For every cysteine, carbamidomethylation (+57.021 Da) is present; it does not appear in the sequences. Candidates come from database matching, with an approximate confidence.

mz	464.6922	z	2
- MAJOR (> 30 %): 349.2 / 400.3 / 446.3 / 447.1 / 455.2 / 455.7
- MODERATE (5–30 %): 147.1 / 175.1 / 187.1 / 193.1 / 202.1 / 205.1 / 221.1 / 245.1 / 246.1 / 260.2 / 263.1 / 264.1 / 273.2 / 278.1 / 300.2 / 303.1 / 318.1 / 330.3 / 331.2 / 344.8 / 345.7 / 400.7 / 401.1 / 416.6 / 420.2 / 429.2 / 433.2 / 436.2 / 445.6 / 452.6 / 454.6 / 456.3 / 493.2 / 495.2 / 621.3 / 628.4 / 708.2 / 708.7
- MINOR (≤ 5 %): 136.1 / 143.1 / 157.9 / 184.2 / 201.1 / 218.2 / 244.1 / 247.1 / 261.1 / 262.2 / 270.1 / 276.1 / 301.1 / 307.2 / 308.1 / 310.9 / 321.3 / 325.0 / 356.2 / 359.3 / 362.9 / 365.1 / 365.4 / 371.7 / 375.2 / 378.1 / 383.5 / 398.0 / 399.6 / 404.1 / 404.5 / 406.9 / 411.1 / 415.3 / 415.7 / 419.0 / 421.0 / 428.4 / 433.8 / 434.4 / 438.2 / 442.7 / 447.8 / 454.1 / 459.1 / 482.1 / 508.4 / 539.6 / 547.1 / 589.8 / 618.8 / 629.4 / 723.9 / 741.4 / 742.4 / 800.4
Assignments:
455.7	prec-H2O++
708.2	y7
436.2	y3 or b5
147.1	y1
193.1	a2
221.1	b2
493.2	y4 or b6
621.3	y6
308.1	b3
276.1	y2
136.1	imm Y
365.1	b4
Hits:
1. GYSGAGCEK [0.98]
Explained intensity: 22%; Bond coverage: 5 of 8; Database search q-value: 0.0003; Protein: EGF-like domain-containing protein (AB1Y20_006974, A0AB34IZL3); Residues: 661-669; Species: Prymnesium parvum; Order not fixed by the main ion series: G1-Y2, A5-C7

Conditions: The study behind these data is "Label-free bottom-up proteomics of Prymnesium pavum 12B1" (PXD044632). Biological source: Prymnesium parvum. Recorded for this sample: strain: 12B1; material: lyophilized cell pellet; extract: tryptic peptides (urea/SDS lysate). Digestion was done with trypsin. Instrument: Orbitrap Fusion (fragmentation by CID). Fragment m/z values are accurate only to about 0.5.